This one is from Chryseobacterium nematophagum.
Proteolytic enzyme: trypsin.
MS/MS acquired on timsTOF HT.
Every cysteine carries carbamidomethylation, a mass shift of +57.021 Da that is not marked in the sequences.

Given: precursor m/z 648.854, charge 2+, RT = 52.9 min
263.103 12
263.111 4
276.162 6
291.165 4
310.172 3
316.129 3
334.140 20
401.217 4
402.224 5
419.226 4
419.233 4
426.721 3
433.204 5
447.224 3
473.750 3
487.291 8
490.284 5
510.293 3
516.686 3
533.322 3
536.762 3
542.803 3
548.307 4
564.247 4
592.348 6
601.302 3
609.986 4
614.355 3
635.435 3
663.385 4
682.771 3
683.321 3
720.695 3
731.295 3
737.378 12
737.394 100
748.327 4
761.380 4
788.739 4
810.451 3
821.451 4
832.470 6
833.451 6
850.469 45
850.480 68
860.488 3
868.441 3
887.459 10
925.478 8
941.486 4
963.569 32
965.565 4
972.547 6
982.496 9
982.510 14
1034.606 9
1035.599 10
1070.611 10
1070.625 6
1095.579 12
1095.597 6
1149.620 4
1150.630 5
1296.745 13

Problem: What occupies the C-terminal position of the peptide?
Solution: R, that is, arginine.

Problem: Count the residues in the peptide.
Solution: The peptide is 11 residues long.

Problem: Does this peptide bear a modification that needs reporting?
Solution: No modification to report.

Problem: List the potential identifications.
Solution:
* FDALLSNFITR, 99%

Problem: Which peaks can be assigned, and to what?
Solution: 276.162 y2, 737.394 y6, 850.480 y7, 963.569 y8, 1034.606 y9, 1149.620 y10, 263.103 b2, 334.140 b3, 447.224 b4, 761.380 b7, 832.470 y7-18, 833.451 y7-17, 316.129 b3-18, 419.226 a4, 1150.630 y10 M+1

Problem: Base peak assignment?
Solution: m/z 737.394 represents y6, namely the last 6 residues (SNFITR), charge 1+.